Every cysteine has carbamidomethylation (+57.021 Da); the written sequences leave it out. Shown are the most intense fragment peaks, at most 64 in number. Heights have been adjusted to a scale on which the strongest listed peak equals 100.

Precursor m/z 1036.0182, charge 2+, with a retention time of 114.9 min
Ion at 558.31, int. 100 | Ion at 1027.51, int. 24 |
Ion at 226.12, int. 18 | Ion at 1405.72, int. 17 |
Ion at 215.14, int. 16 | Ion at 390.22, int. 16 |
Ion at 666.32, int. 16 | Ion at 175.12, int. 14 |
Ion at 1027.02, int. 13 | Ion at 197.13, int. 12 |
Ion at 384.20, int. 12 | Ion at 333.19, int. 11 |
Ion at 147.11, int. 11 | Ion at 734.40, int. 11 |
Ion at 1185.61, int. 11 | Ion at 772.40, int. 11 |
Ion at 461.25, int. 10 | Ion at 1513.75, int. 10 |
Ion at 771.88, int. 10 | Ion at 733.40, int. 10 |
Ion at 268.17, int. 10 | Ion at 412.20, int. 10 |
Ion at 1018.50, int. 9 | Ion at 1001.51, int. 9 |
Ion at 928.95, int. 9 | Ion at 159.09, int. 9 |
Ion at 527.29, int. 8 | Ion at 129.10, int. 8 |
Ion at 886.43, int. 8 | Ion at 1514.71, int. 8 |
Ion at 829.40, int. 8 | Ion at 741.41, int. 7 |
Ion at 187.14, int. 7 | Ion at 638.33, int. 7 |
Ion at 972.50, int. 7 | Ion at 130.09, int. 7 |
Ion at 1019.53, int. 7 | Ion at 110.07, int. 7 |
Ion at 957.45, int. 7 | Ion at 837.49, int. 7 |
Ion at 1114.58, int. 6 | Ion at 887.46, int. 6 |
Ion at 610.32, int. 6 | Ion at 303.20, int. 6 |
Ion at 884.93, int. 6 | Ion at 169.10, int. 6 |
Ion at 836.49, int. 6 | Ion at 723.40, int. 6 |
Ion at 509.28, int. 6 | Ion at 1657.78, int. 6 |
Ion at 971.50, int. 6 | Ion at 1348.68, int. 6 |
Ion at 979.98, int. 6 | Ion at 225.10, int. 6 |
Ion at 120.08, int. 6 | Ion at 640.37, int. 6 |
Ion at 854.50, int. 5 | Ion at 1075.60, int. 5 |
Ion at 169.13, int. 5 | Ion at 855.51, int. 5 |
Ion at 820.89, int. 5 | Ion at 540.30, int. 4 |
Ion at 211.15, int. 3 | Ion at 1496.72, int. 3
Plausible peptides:
- ITAQN[Deamidated]HGYALDNTLPAGWK | 0.90
- ITAQ[Deamidated]NHGYALDNTLPAGWK | 0.10
Too few site-determining ions to place the modification firmly.
Mods: deamidation on N5
Error: +2.3 ppm
Matched intensity: 68%
Protein match: Carbamoyl-phosphate synthase [ammonia], mitochondrial (CPS1, P31327)
Residues the ladder does not order: I1-T2, A3-Q4, D11-L14
Fragment ions for the leading candidate: 110.07 (imm. H) | 129.10 (y1-H2O) | 130.09 (y1-NH3) | 147.11 (y1) | 159.09 (imm. W) | 169.10 (internal PA) | 187.14 (a2) | 197.13 (b2-H2O) | 211.15 (internal LP) | 215.14 (b2) | 226.12 (internal PAG) | 268.17 (b3-H2O) | 333.19 (y2) | 390.22 (y3) | 412.20 (internal PAGW) | 461.25 (y4) | 558.31 (y5) | 638.33 (a6) | 666.32 (b6) | 771.88 (y14++) | 820.89 (y15-NH3++) | 829.40 (y15++) | 884.93 (y16-NH3++) | 928.95 (y17++) | 957.45 (b9) | 1001.51 (y9) | 1027.02 (prec-H2O++) | 1027.51 (prec-NH3++) | 1114.58 (y10) | 1185.61 (y11) | 1348.68 (y12) | 1405.72 (y13) | 1496.72 (b14-NH3) | 1513.75 (b14) | 1657.78 (y15)

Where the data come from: Species sampled: Homo sapiens. Experimental condition: method: Q Exactive, LC-MS/MS. The fragmentation method was HCD.